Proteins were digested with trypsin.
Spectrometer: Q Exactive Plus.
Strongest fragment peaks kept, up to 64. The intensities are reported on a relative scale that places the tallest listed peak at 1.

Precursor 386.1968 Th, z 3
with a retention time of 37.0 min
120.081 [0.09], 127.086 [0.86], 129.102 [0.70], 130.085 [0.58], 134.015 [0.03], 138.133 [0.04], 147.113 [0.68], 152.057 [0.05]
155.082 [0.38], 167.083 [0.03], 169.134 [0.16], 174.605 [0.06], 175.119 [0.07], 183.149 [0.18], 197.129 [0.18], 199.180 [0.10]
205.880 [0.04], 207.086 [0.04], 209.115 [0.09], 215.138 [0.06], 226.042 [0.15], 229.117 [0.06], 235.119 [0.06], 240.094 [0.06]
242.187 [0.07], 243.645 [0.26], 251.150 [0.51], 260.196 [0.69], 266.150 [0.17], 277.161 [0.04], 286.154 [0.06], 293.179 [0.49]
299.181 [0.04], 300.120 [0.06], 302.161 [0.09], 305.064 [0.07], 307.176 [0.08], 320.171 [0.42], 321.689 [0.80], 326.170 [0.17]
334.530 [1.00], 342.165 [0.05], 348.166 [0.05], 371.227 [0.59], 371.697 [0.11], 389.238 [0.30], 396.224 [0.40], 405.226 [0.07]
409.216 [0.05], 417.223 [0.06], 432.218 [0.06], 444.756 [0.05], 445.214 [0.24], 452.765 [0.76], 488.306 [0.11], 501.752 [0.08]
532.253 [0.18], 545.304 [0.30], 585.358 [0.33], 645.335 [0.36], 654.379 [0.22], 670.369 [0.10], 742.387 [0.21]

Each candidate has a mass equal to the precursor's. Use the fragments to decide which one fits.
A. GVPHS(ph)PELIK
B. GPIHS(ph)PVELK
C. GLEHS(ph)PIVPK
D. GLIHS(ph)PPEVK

It's B: GPIHS(ph)PVELK. The b and y ions that match come to 2 for A, 10 for B, 1 for C and 1 for D.

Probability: 0.99
Assigned peaks: 147.113 is y1+ | 260.196 is y2+ | 389.238 is y3+ | 488.306 is y4+ | 585.358 is y5+ | 293.179 is y5++ | 445.214 is y7++ | 501.752 is y8++ | 155.082 is b2+ | 405.226 is b4+ | 129.102 is y1-H2O+ | 130.085 is y1-NH3+ | 242.187 is y2-H2O+ | 371.227 is y3-H2O+ | 654.379 is y6-H3PO4+ | 396.224 is y7-H3PO4++ | 452.765 is y8-H3PO4++ | 286.154 is b6-H3PO4++ | 670.369 is b7-H3PO4+ | 127.086 is a2+ | 169.134 is internal PV-CO | 197.129 is internal PV | 229.117 is internal VE | 251.150 is internal IH | 305.064 is internal HS(ph) | 326.170 is internal PVE